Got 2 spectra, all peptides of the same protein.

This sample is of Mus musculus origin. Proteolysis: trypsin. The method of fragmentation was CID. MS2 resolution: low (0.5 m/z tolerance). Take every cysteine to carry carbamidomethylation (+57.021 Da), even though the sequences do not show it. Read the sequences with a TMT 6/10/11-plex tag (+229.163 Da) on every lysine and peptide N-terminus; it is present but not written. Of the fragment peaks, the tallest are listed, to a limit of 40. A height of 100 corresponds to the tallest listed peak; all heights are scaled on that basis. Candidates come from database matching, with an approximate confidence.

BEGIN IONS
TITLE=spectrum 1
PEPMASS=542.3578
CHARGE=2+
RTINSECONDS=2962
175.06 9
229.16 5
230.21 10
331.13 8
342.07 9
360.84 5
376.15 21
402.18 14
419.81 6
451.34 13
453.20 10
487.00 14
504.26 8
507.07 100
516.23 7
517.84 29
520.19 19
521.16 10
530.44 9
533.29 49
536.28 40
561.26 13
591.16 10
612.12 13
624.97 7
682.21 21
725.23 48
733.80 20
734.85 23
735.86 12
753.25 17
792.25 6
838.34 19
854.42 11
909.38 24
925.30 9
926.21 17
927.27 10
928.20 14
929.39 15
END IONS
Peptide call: TAPLILAR, 98%
Fragment assignments: parent-H2O^2 (533.29), b5 (725.23), b7 (909.38), y6 (682.21), b6 (838.34), y7 (753.25), b2 (402.18), b4 (612.12), y3-NH3 or y6^2 (342.07), y1 (175.06), b1 (331.13)

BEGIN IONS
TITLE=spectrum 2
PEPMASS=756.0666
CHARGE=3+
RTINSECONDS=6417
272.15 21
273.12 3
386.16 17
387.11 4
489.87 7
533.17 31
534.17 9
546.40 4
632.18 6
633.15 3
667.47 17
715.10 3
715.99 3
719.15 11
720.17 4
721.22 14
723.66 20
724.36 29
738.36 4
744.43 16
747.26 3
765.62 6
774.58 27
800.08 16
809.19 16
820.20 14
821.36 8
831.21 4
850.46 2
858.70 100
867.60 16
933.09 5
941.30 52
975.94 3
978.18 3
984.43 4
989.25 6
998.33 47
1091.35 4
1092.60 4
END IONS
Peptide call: EVQMNFLNQLTSVFNPR, 99%
Fragment assignments: b13-H2O^2 (858.70), b14^2 (941.30), b15^2 (998.33), y4 (533.17), b10^2 (724.36), b11^2 (774.58), y2 (272.15), b9^2 (667.47), y3 (386.16), b13^2 (867.60), b12-H2O^2 or b12-NH3^2 (809.19), y7 (820.20), y6 (719.15), y4 13C (534.17), y7 13C (821.36), y5 (632.18), b7 (1091.35), y3 13C (387.11), b5 (831.21), y6 13C (720.17), b6 (978.18), y5 13C (633.15)

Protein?
E3 ubiquitin-protein ligase UBR4 (Ubr4, A2AN08).